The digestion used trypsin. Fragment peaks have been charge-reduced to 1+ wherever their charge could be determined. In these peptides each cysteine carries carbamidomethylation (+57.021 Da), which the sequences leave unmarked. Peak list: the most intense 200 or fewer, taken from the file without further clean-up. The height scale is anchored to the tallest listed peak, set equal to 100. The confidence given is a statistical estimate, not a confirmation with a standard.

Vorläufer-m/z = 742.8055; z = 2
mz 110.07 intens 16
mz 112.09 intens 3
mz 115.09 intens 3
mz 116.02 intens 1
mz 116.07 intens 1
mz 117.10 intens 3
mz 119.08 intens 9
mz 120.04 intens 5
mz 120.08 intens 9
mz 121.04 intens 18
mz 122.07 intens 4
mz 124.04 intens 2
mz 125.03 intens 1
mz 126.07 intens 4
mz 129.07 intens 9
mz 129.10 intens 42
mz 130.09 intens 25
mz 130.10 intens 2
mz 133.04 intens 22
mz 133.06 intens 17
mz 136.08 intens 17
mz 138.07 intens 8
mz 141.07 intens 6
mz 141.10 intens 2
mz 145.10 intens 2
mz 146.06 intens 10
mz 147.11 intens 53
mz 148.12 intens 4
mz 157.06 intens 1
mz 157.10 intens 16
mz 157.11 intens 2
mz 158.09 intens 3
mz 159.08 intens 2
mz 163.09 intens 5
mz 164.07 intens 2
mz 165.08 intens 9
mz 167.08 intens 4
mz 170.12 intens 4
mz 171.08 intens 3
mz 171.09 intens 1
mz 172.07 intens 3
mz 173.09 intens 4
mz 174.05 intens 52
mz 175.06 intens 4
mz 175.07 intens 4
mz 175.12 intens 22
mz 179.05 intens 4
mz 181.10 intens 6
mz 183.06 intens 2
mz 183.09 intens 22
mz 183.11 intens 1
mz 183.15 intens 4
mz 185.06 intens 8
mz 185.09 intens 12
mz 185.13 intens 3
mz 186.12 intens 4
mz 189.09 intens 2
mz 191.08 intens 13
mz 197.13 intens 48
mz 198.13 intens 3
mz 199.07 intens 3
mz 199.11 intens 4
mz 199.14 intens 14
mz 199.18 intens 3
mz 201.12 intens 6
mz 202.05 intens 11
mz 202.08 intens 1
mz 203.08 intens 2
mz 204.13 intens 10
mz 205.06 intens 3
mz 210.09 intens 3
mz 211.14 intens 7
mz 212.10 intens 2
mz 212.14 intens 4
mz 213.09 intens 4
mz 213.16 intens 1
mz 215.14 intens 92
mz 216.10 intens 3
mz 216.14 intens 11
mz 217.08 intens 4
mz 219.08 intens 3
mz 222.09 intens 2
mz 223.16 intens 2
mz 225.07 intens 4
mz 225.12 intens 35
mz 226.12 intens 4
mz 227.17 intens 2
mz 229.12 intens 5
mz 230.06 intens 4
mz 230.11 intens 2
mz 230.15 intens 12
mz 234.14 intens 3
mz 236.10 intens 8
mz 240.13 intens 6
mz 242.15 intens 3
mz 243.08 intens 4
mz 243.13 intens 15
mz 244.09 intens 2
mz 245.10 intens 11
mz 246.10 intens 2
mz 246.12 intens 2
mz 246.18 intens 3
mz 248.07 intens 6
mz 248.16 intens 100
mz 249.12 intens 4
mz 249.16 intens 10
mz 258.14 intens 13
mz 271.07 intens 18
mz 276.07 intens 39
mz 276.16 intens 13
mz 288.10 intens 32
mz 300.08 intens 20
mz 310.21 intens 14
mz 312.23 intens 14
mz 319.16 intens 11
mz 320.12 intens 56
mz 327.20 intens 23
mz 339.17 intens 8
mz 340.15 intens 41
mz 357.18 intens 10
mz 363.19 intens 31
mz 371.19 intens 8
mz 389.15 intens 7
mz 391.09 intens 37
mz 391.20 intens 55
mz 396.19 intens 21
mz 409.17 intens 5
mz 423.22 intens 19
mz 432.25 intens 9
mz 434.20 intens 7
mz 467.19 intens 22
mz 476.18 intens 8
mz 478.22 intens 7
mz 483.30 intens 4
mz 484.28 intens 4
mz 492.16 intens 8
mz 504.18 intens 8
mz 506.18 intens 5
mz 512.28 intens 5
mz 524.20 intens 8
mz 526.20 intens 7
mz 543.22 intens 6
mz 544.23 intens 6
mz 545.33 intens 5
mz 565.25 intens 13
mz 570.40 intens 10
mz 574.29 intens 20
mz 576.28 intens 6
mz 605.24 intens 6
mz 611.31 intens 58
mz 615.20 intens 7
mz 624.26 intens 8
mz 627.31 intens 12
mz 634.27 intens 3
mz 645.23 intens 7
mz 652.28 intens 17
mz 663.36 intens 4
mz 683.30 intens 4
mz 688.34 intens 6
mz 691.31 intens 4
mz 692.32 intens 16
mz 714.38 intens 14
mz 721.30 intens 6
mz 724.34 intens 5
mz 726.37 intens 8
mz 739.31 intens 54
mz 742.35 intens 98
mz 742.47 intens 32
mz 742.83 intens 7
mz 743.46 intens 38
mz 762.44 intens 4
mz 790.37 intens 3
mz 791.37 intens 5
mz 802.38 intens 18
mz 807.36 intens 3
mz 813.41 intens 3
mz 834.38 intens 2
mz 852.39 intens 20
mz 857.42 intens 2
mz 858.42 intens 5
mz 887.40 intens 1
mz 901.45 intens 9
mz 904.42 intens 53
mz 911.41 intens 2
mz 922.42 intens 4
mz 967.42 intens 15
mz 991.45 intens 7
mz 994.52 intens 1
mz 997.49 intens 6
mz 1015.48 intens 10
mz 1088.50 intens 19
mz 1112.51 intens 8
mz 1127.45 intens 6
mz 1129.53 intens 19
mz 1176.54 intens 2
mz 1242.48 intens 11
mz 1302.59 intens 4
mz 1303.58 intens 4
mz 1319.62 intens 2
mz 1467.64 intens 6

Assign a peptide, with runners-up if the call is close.
1) ELDCDISSSDN[Deamidated]TK [high]

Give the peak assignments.
| m/z | ion |
|---|---|
| 248.16 | y2 |
| 215.14 | a2 |
| 739.31 | y7 |
| 147.11 | y1 |
| 129.10 | y1-H2O |
| 340.15 | b3-H2O |
| 391.09 | int. DCD |
| 225.12 | b2-H2O |
| 363.19 | y3 |
| 130.09 | y1-NH3 |
| 133.04 | imm C(cam) |
| 852.39 | y8 |
| 652.28 | y6 |
| 967.42 | y9 |
| 243.13 | b2 |
| 565.25 | y5 |
| 230.15 | y2-H2O |
| 216.14 | a2 M+1 |
| 1242.48 | y11 |
| 249.16 | y2 M+1 |
| 504.18 | int. LDCD |
| 476.18 | int. CDIS |
| 615.20 | b5-H2O |
| 389.15 | int. LDC |
| 721.30 | y7-H2O |
| 1127.45 | y10 |
| 148.12 | y1 M+1 |
| 226.12 | b2-H2O M+1 |
| 634.27 | y6-H2O |
| 834.38 | y8-H2O |

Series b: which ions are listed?
b2.

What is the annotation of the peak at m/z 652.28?
The peak at m/z 652.28 is y6: the last 6 residues (SSDNTK), charge 1+.

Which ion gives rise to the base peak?
m/z: 248.16 | Ion: y2 | Description: the last 2 residues (TK), charge 1+

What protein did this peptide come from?
Clustered mitochondria protein homolog (LOC118269190, A0A9R0D4P0, Spodoptera frugiperda), residues 180 to 192; number of other genes with the same peptide: 1.